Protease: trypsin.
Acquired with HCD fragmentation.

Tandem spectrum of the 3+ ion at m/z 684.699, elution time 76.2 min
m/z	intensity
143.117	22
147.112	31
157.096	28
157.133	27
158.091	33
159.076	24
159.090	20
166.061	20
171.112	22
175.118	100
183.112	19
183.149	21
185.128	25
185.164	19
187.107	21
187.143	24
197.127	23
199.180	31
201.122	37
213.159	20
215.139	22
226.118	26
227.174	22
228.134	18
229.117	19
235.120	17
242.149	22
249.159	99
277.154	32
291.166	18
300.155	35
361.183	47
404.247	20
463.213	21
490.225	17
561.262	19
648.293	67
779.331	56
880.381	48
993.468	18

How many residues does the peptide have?
19 residues long.

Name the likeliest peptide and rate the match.
YLADILSVLALTMSAEGER - highly likely

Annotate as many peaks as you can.
y1 175.118, a2 249.159, y6 648.293, y7 779.331, y8 880.381, y3 361.183, int(LS) 201.122, int(LAD) 300.155, y1-NH3 158.091, b2 277.154, int(IL-CO) 199.180, int(LA-CO) 157.133, int(LA) 185.128, int(LT-CO) 187.143, int(SA) 159.076, int(LT-H2O) 197.127, int(IL) 227.174, int(LT) 215.139, int(SV) 187.107, b4 463.213, int(VL) 213.159, int(DI) 229.117, y5 561.262, int(LS-H2O) 183.112, int(VL-CO) 185.164, y9 993.468, y4 490.225

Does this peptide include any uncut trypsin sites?
None present.

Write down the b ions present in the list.
b2 and b4.

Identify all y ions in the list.
y1, y3, y4, y5, y6, y7, y8 and y9.

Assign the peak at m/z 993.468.
m/z 993.468, ion y9, the last 9 residues (LTMSAEGER), charge 1+.